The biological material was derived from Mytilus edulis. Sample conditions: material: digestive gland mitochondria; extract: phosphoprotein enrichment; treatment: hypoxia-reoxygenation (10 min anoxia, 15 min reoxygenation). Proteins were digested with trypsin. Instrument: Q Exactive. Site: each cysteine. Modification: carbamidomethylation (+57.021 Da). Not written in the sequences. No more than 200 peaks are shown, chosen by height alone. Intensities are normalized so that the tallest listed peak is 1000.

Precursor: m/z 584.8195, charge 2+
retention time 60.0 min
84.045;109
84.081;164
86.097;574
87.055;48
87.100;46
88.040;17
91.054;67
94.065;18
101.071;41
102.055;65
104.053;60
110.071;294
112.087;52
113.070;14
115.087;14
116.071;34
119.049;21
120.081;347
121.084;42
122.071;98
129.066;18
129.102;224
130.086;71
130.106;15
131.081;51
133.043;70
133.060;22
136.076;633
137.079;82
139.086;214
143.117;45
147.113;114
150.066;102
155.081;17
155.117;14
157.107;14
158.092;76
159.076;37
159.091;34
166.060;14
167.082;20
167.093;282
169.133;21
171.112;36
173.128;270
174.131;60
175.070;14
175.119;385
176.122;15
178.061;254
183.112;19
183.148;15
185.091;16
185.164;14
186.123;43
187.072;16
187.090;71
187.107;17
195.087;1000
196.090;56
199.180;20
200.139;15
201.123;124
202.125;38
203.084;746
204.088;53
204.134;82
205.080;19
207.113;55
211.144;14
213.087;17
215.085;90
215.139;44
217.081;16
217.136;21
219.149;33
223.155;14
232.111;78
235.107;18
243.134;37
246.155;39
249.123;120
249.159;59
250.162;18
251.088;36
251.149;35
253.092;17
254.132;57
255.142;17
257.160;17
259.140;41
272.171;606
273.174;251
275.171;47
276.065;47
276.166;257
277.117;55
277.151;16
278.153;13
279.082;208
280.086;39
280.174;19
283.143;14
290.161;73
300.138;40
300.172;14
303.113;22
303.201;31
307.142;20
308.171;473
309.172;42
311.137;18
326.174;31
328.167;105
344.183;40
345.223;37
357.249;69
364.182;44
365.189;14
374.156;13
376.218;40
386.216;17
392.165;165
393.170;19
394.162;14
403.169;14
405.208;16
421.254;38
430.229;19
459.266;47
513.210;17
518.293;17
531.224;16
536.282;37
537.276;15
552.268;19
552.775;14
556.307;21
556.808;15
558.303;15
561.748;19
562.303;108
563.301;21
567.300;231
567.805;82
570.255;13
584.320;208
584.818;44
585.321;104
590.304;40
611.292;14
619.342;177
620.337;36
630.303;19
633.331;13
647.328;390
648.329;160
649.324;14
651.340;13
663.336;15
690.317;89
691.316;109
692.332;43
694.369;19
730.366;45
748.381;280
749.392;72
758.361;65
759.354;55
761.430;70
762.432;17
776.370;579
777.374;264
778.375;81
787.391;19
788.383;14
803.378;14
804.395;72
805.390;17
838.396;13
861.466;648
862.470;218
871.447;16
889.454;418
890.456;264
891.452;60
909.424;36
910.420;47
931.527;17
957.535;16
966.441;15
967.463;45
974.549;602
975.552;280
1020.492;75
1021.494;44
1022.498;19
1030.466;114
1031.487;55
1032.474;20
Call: GHLLETLETR
Confidence: 0.99
Chemical formula: C50H85N15O17
Theoretical neutral mass: 1167.6248 Da
Explained intensity: 34%
Bonds covered: 9 of 9
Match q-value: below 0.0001
Measured neutral mass: 1167.624 Da
What each peak is: 175.119 y1; 276.166 y2; 405.208 y3; 518.293 y4; 619.342 y5; 748.381 y6; 861.466 y7; 974.549 y8; 556.307 y9(2+); 195.087 b2; 308.171 b3; 421.254 b4; 651.340 b6; 326.174 b6(2+); 157.107 y1-18; 158.092 y1-17; 259.140 y2-17; 730.366 y6-18; 290.161 b3-18; 633.331 b6-18; 167.093 a2; 280.174 a3; 584.818 precursor(2+); 344.183 internal-LET; 84.045 imm(E-18); 86.097 imm(L/I); 102.055 imm(E); 110.071 imm(H); 112.087 imm(R-17); 87.100 imm(L/I) 13C; 176.122 y1 13C; 196.090 b2 13C; 309.172 b3 13C; 556.808 y9(2+) 13C; 862.470 y7 13C; 975.552 y8 13C
Likely co-fragmented peptide: M(+15.99)MIEGMNVAR, charge 2, m/z 584.27; its peaks: 246.155 y2; 279.082 b2; 345.223 y3; 392.165 b3; 459.266 y4; 590.304 y5; 647.328 y6; 776.370 y7; 889.454 y8; 1020.492 y9